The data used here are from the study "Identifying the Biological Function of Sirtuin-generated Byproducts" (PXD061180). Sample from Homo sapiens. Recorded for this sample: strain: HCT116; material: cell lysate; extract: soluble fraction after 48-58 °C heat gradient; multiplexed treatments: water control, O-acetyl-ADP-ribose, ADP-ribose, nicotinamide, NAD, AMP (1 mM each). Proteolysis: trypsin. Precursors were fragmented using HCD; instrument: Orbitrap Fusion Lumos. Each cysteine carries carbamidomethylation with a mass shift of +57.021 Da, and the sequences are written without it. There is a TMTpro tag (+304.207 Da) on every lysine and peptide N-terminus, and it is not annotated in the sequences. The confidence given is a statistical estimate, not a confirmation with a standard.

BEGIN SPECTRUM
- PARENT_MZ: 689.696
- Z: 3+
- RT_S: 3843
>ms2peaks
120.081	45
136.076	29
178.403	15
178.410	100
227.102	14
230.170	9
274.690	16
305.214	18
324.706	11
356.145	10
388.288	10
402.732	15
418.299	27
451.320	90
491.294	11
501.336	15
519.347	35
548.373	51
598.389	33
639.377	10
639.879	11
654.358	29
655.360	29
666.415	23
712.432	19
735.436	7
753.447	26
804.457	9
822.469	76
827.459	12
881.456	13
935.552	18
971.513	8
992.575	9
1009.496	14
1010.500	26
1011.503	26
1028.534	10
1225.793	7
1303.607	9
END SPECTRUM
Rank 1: WYPEEYEFAPK (very strong)
Modified residues: only the fixed ones; Formula: C88[13C]14H141N15[15N]4O26; Calculated monoisotopic mass: 2066.0646 Da; Intensity explained: 33%; Source protein: Oligoribonuclease, mitochondrial (REXO2, Q9Y3B8); Location: 179-189; Precursor neutral mass: 2066.066 Da; Order not fixed by the main ion series: P3-E5, Y6-A9
Annotation:
mz,ion
120.08,F immonium
136.08,Y immonium
274.69,y2 2+
305.21,cleaved tag
356.15,int. PEE
451.32,y1
491.29,b1
548.37,y2
654.36,b2
1009.50,b5